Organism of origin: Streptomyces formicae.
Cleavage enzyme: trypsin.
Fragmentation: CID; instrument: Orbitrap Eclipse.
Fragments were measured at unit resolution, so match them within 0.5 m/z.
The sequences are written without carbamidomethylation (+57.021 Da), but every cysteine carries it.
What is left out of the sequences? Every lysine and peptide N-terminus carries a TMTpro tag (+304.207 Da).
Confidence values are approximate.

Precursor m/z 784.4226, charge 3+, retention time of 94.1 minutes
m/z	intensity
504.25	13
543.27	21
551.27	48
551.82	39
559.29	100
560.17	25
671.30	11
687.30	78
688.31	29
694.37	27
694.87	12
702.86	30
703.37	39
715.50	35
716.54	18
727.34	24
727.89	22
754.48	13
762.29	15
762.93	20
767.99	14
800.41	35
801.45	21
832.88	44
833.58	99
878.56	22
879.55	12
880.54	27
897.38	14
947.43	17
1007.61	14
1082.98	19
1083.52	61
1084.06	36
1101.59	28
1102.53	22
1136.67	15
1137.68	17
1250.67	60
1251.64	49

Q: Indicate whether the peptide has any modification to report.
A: No modification to report.

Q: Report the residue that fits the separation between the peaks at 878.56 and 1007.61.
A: The match is glutamate (E): gap 129.05, residue mass 129.04.

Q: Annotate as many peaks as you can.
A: y5 = 559.29 | y6 = 687.30 | b8 = 1250.67 | b8 iso1 = 1251.64 | y10++ = 551.27 | b12++ = 832.88 | b10++ = 703.37 | y7 = 800.41 | b4 = 715.50 | y6 iso1 = 688.31 | y10 = 1101.59 | y5 iso1 = 560.17 | y10 iso1 = 1102.53 | b5 = 878.56 | y7 iso1 = 801.45 | b4 iso1 = 716.54 | y8 = 947.43 | b7 = 1136.67 | b13++ = 897.38 | b6 = 1007.61 | b6++ = 504.25 | b5 iso1 = 879.55

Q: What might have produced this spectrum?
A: LLALYEENPGFIQPESAR
Chance of being right: 0.99
Competing matches: -

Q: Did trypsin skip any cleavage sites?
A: No missed cleavages.